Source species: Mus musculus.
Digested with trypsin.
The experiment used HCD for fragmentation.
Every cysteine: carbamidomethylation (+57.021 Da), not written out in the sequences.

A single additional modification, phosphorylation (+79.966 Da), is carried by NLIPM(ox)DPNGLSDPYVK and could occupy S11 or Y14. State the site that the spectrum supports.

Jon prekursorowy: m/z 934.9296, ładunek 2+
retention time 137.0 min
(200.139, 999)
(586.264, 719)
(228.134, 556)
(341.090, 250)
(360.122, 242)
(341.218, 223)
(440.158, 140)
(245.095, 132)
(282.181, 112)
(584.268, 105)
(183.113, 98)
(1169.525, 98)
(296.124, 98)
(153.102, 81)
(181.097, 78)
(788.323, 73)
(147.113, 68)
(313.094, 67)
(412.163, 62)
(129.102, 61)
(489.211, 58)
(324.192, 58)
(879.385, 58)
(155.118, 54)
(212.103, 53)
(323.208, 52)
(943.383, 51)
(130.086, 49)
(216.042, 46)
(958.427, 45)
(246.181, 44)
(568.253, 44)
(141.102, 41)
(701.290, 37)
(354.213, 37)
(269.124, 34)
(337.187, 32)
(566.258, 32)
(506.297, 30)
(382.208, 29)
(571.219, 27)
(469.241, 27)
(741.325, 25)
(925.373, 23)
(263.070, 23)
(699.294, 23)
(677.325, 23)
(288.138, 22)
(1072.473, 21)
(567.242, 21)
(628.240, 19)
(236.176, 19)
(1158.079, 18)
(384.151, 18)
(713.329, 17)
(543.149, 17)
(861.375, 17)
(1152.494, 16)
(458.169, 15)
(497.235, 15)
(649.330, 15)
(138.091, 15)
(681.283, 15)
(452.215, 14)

Agreement with y3 at 489.211, y4 at 586.264 and y5 at 701.290 is found for Y14 but not for S11. Site: Y14. Peptide: NLIPM(ox)DPNGLSDPY(ph)VK.

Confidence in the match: 99%
Fragment ions: 147.11 y1, 246.18 y2, 489.21 y3, 586.26 y4, 701.29 y5, 788.32 y6, 958.43 y8, 1072.47 y9, 1169.53 y10, 228.13 b2, 341.22 b3, 129.10 y1-H2O, 130.09 y1-NH3, 568.25 y4-H2O, 1152.49 y10-NH3, 323.21 b3-H2O, 324.19 b3-NH3, 200.14 a2, 212.10 internal PN, 245.10 internal PM(ox), 263.07 internal M(ox)D, 269.12 internal PNG, 313.09 internal PY(ph)-CO, 341.09 internal PY(ph), 360.12 internal PM(ox)D, 382.21 internal PNGL, 384.15 internal DPNG, 440.16 internal PY(ph)V, 469.24 internal PNGLS, 543.15 internal SDPY(ph), 571.22 internal PM(ox)DPN, 584.27 internal PNGLSD, 628.24 internal PM(ox)DPNG, 216.04 immonium Y(ph)